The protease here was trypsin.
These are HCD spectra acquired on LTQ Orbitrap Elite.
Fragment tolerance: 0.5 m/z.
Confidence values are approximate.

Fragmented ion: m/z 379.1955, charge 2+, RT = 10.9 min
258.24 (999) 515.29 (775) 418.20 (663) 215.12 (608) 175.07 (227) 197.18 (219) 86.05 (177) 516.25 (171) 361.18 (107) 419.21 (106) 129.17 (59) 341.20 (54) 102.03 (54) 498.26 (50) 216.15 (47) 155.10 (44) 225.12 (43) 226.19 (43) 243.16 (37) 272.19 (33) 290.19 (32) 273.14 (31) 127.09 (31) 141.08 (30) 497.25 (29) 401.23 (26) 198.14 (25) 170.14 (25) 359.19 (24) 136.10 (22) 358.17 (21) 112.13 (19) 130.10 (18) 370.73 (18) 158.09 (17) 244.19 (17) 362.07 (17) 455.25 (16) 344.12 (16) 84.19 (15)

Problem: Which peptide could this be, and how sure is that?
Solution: ELPGADR (prob. 0.99)

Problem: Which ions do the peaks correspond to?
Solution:
y1	175.07
y2	290.19
y3	361.18
y4	418.20
y5	515.29
y5++	258.24
b2	243.16
y2-H2O	272.19
y4-NH3	401.23
y5-H2O	497.25
y5-NH3	498.26
b2-H2O	225.12
a1	102.03
a2	215.12
imm. L/I	86.05
y3 isotope	362.07
y4 isotope	419.21
y5 isotope	516.25